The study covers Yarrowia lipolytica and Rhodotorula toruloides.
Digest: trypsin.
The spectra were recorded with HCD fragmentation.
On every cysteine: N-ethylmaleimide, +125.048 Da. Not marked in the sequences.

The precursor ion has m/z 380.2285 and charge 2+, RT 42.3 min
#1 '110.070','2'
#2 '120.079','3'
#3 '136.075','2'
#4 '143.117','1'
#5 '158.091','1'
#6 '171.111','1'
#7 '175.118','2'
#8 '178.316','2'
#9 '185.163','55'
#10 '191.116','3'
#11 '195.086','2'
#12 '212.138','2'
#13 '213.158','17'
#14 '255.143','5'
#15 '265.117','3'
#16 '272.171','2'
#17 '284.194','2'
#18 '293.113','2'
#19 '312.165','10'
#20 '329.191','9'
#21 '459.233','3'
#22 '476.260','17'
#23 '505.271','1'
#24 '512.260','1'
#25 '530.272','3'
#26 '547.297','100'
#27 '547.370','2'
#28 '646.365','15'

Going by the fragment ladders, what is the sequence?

With m/z 380.2285 and charge 2+, the precursor has a neutral mass of 758.442 Da.

Start at 19.018 (water plus a proton) and follow the y series from the C-terminus:
y1 175.118: +156.100 = R
y2 272.171: +97.053 = P
y3 329.191: +57.020 = G
y4 476.260: +147.069 = F
y5 547.297: +71.037 = A
y6 646.365: +99.068 = V
Spacing between the final y ion and MH+: 113.08 = L/I

b-ion series, N-terminus onward, starting at 1.007 (a proton):
b2 213.158: +212.151 = possibly L/I + V (order not shown)
b3 284.194: +71.036 = A

LVAFGPR, calculated mass 758.444 Da, is the peptide that was matched. The masses do not tell L from I, so that choice is not read from the ladders.

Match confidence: very strong, 99%
Explained peaks: y1 +R = 175.118, y2 +P = 272.171, y3 +G = 329.191, y4 +F = 476.260, y5 +A = 547.297, y6 +V = 646.365, b2 +LV = 213.158, b3 +A = 284.194, y1-NH3 = 158.091, y2-NH3 = 255.143, y3-NH3 = 312.165, y4-NH3 = 459.233, y5-NH3 = 530.272, a2 = 185.163, VA-CO internal = 143.117, VA internal = 171.111, immonium F = 120.079